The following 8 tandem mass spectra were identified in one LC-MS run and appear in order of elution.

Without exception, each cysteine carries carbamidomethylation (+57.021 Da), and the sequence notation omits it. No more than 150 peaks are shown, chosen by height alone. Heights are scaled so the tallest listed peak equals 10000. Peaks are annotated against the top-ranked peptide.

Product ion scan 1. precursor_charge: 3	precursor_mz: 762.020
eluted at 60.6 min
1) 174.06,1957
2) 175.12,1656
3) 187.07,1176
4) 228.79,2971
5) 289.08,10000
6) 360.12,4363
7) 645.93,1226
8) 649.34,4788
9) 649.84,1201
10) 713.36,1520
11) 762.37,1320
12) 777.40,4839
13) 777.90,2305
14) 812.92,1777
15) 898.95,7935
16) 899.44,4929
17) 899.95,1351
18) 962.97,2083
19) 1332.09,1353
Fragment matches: 175.12: y1; 649.34: y13^2+; 713.36: y14^2+; 777.40: y16^2+; 812.92: y17^2+; 898.95: y19^2+; 962.97: y20^2+; 174.06: b1; 289.08: b2; 360.12: b3; 187.07: int. DA; 649.84: y13^2+ isotope; 777.90: y16^2+ isotope; 899.44: y19^2+ isotope; 899.95: y19^2+ 2nd isotope
Sequence: (+42.01)-MDAQGDAGAQGGSQGGPRPSNKR (very likely)
Molecular formula: C89H146N34O35S; Theoretical neutral mass: 2283.0411 Da; Backbone bonds with an ion: 9 of 22; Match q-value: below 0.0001; Organism: Caenorhabditis elegans

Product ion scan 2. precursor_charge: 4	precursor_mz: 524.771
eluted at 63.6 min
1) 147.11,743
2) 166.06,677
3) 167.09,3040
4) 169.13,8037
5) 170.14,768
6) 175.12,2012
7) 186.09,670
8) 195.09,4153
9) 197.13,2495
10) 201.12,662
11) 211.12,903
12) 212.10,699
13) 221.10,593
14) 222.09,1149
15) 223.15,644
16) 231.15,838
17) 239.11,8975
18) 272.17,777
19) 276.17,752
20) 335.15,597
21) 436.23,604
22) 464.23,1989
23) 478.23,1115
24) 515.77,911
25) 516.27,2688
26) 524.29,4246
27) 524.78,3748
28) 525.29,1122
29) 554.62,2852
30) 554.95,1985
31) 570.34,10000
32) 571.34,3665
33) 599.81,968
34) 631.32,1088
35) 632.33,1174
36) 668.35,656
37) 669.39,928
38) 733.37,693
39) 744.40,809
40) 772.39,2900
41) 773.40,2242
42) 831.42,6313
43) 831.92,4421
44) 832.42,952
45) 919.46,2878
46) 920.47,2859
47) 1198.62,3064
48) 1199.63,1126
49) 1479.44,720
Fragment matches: 175.12: y1; 631.32: y5; 744.40: y6; 1198.62: y10; 599.81: y10^2+; 668.35: y11^2+; 831.42: y15^2+; 554.62: y15^3+; 239.11: b2; 221.10: b2-H2O; 211.12: a2; 464.23: int. PSAAH; 554.95: y15^3+ isotope; 831.92: y15^2+ isotope; 832.42: y15^2+ 2nd isotope; 1199.63: y10 isotope
Sequence: THPVPSAAHPNDKIDNNLR (very likely)
Molecular formula: C89H142N30O29; Theoretical neutral mass: 2095.0559 Da; Backbone bonds with an ion: 7 of 18; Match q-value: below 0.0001; Organism: Caenorhabditis elegans
Probable co-eluting peptide: KFSDPVAQR, 2+, precursor 524.28. Ions: 276.17: b2; 478.23: b4; 570.34: y5; 772.39: y7; 919.46: y8

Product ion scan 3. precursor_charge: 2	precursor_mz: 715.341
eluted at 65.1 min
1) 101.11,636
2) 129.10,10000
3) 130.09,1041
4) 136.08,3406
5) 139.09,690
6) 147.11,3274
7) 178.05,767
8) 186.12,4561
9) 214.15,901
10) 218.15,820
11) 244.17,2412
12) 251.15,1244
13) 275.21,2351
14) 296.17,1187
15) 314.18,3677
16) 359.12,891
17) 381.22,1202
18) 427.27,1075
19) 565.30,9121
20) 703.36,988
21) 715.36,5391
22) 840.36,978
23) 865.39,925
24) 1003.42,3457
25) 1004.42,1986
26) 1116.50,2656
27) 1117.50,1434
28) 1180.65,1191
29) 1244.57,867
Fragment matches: 147.11: y1; 218.15: y2; 381.22: y3; 565.30: y5; 840.36: y7; 1003.42: y8; 1116.50: y9; 1244.57: y10; 186.12: b2; 314.18: b3; 427.27: b4; 865.39: b7; 129.10: y1-H2O; 130.09: y1-NH3; 296.17: b3-H2O; 101.11: imm. K; 136.08: imm. Y; 1004.42: y8 isotope; 1117.50: y9 isotope
Sequence: GKQIYCDPSYAK (near certain)
Molecular formula: C63H96N16O20S; Theoretical neutral mass: 1428.6708 Da; Backbone bonds with an ion: 8 of 11; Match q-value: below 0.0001; Organism: Caenorhabditis elegans

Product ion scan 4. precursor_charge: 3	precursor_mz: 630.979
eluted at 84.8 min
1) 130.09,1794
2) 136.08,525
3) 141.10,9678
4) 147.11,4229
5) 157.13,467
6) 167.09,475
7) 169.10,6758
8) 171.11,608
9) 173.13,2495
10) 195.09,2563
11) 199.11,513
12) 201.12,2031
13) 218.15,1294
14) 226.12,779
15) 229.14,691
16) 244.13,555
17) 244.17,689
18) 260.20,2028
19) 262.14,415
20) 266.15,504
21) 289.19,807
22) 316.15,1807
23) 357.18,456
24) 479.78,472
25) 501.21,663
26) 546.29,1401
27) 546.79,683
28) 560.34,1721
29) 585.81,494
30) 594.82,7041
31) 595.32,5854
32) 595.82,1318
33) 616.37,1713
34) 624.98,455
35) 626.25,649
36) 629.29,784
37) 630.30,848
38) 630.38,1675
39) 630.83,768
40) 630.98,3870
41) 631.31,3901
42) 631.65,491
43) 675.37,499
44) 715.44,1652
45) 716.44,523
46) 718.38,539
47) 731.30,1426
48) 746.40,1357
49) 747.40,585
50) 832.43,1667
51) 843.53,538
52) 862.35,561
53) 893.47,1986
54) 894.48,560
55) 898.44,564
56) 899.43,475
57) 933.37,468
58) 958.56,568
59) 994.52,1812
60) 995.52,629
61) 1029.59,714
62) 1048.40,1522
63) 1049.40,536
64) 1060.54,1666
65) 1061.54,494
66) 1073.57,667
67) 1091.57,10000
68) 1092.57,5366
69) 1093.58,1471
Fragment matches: 147.11: y1; 260.20: y2; 616.37: y5; 715.44: y6; 843.53: y7; 958.56: y8; 479.78: y8^2+; 1029.59: y9; 195.09: b2; 731.30: b8; 933.37: b10; 1048.40: b11; 130.09: y1-NH3; 626.25: b7-H2O; 167.09: a2; 624.98: prec-H2O^3+; 630.98: prec^3+; 357.18: int. VQE; 631.31: prec^3+ isotope; 716.44: y6 isotope; 1049.40: b11 isotope
Sequence: HGTSSSSSMADKVVQEIK (near certain)
Molecular formula: C77H131N23O30S; Theoretical neutral mass: 1889.9153 Da; Backbone bonds with an ion: 9 of 17; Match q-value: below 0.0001; Organism: Caenorhabditis elegans

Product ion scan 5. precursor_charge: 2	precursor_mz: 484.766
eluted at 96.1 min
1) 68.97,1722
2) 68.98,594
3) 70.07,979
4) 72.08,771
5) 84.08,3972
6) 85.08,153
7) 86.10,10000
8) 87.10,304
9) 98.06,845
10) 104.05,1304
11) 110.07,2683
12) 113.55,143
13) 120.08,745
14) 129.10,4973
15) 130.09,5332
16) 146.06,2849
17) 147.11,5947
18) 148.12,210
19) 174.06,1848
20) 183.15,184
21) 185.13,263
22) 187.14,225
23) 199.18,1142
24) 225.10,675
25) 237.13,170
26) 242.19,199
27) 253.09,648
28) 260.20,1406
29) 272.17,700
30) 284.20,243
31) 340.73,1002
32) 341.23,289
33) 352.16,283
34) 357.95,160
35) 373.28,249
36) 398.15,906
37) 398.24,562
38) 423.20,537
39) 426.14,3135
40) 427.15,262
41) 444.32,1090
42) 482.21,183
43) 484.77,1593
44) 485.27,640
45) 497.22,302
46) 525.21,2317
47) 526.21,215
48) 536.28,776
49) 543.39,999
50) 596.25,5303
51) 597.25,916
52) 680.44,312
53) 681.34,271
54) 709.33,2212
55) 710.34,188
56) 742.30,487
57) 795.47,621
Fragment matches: 147.11: y1; 260.20: y2; 373.28: y3; 444.32: y4; 543.39: y5; 680.44: y6; 340.73: y6^2+; 795.47: y7; 398.24: y7^2+; 174.06: b1; 426.14: b3; 525.21: b4; 596.25: b5; 709.33: b6; 129.10: y1-H2O; 130.09: y1-NH3; 242.19: y2-H2O; 146.06: a1; 398.15: a3; 497.22: a4; 681.34: a6; 484.77: prec^2+; 185.13: int. AL; 225.10: int. DH-CO; 253.09: int. DH; 284.20: int. VAL; 352.16: int. DHV; 423.20: int. DHVA; 72.08: imm. V; 84.08: imm. K-NH3; 86.10: imm. L/I; 104.05: imm. M; 110.07: imm. H; 85.08: imm. K-NH3 isotope; 87.10: imm. L/I isotope; 148.12: y1 isotope; 341.23: y6^2+ isotope; 427.15: b3 isotope; 485.27: prec^2+ isotope; 597.25: b5 isotope; 710.34: b6 isotope
Sequence: (+42.01)-MDHVALLK (near certain)
Molecular formula: C43H73N11O12S; Theoretical neutral mass: 967.5161 Da; Backbone bonds with an ion: 7 of 7; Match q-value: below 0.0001; Organism: Caenorhabditis elegans

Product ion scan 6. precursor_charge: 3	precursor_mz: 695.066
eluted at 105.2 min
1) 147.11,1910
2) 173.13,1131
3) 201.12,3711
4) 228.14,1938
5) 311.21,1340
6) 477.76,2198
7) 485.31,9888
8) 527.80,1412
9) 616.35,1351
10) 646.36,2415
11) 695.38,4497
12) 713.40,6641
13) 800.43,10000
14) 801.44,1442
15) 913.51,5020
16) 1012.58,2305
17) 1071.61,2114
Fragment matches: 147.11: y1; 485.31: y5; 616.35: y6; 713.40: y7; 800.43: y8; 913.51: y9; 1012.58: y10; 1071.61: b10; 477.76: b9-H2O^2+; 527.80: b10-NH3^2+; 173.13: int. LS-CO; 201.12: int. LS; 801.44: y8 isotope
Sequence: EKAKVDLSTVVLSPMPGAIK (very likely)
Molecular formula: C93H163N23O28S; Theoretical neutral mass: 2082.1759 Da; Backbone bonds with an ion: 7 of 19; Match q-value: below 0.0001; Organism: Caenorhabditis elegans

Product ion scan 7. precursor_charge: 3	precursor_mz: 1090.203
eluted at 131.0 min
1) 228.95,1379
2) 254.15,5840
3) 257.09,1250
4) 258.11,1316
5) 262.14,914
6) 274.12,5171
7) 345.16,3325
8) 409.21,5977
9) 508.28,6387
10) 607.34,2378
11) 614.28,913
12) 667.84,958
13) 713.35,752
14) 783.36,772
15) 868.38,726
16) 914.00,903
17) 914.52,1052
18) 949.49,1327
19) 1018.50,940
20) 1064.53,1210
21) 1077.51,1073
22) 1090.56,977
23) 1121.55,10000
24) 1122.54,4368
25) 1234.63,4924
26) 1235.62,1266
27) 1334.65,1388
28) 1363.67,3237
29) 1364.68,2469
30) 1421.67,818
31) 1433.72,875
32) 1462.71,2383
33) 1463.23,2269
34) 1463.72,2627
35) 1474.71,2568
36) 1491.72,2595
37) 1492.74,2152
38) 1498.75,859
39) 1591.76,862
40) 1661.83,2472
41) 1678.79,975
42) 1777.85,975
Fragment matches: 262.14: y2; 409.21: y3; 508.28: y4; 607.34: y5; 949.49: y8; 1064.53: y9; 1121.55: y10; 1234.63: y11; 1363.67: y12; 1491.72: y13; 1661.83: y15; 1462.71: y27^2+; 274.12: b2; 345.16: b3; 1421.67: b13; 1678.79: b16; 1777.85: b17; 1474.71: y13-NH3; 258.11: int. QE; 1122.54: y10 isotope; 1364.68: y12 isotope; 1492.74: y13 isotope
Sequence: ICAPAVNLLGHCDSVAVQEIGDENVVVFDK (near certain)
Molecular formula: C141H226N38O47S2; Theoretical neutral mass: 3267.5904 Da; Backbone bonds with an ion: 15 of 29; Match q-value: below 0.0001; Organism: Caenorhabditis elegans

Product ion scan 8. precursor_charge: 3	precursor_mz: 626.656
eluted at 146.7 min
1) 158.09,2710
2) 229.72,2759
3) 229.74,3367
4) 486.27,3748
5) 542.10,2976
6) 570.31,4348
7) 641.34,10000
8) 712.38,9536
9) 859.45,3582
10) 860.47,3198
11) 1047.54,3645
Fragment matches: 570.31: y4; 641.34: y5; 712.38: y6; 859.45: y7; 1047.54: y9; 486.27: b4; 158.09: y1-NH3
Sequence: DRTIPFTSTFAAFFTR (very likely)
Molecular formula: C88H128N22O24; Theoretical neutral mass: 1876.9472 Da; Backbone bonds with an ion: 6 of 15; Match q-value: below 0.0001; Organism: Caenorhabditis elegans

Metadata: Species sampled: Caenorhabditis elegans. The study asks how C. elegans encodes a learned salt concentration, and seeks neuronal targets of the kinase PKC-1. Neuron-specific proteins were biotinylated by pan-neuronal TurboID and enriched with streptavidin. Total and phosphopeptide profiles were then compared between pkc-1 loss-of-function mutants and worms expressing gain-of-function pkc-1 pan-neuronally, in triplicate. Young adult worms sonicated in PTS buffer; biotinylated proteins enriched on streptavidin agarose; reduced, alkylated, trypsin digested, detergent removed, C18 desalted. Conditions of this sample: material: whole animals, neuronal proteins labelled by TurboID; genotype: pan-neuronal pkc-1(A160E) gain of function; pan-neuronal TurboID; time: young adult; extract: streptavidin-enriched proteins, total peptides. Digest: trypsin. Instrument used: Q Exactive HF. Fragmentation used: HCD.